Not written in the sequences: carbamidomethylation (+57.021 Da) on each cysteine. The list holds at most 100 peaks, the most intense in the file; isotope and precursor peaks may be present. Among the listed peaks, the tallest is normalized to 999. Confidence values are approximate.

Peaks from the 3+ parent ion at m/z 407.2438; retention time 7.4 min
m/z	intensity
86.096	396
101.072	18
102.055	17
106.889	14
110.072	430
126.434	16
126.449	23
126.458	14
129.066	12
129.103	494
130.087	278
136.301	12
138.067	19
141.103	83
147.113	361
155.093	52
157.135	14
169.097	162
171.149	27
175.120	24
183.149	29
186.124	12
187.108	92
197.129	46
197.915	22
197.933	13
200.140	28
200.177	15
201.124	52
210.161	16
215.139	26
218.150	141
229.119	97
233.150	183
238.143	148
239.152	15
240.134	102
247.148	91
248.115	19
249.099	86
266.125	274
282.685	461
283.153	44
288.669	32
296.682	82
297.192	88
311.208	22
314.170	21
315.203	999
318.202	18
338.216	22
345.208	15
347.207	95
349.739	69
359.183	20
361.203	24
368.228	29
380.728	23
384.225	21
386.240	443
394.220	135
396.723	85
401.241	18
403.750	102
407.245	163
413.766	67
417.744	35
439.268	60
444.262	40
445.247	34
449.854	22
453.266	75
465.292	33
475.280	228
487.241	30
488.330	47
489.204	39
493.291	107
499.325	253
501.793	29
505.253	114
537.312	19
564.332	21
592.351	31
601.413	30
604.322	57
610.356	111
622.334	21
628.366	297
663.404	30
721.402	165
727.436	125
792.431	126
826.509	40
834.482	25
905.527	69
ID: HQKVVEIAPAK (confidence 0.99)
PTMs: none | Molecular formula: C55H94N16O15 | Explained intensity: 74% | Bond coverage: 9 of 10 | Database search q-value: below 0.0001 | Protein match: Pyruvate carboxylase (SMACR_05967, A0A8S8ZUM7) | Neutral mass: 1218.710 Da | Stretches of unproven order: H1-Q2
What each peak is:
ion	m/z
y(1)+	147.11
y(2)+	218.15
y(3)+	315.20
y(4)+	386.24
y(5)+	499.33
y(6)+	628.37
y(7)+	727.44
y(8)+	826.51
b(2)+	266.13
b(3)+	394.22
b(4)+	493.29
b(4)++	247.15
b(5)+	592.35
b(5)++	296.68
b(6)+	721.40
b(6)++	361.20
b(7)+	834.48
b(7)++	417.74
b(8)+	905.53
b(8)++	453.27
b(9)++	501.79
b(10)++	537.31
y(1)-H2O+	129.10
y(1)-NH3+	130.09
y(2)-H2O+	200.14
y(2)-NH3+	201.12
y(3)-H2O+	297.19
y(4)-H2O+	368.23
y(6)-H2O+	610.36
b(2)-H2O+	248.12
b(2)-NH3+	249.10
b(4)-H2O+	475.28
b(4)-H2O++	238.14
b(8)-H2O++	444.26
a(4)+	465.29
p-H2O+++	401.24
p+++	407.25
int. AP-CO	141.10
int. AP	169.10
int. VE	229.12
int. APA	240.13
int. EIA	314.17
immonium L/I	86.10
immonium Q	101.07
immonium E	102.06
immonium H	110.07

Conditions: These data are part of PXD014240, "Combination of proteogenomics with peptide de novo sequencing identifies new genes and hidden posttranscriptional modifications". The sample comes from Sordaria macrospora. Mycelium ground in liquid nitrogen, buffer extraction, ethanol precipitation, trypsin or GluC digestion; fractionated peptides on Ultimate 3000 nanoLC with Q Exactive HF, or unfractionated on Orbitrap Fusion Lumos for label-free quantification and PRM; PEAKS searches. The digest was prepared with trypsin.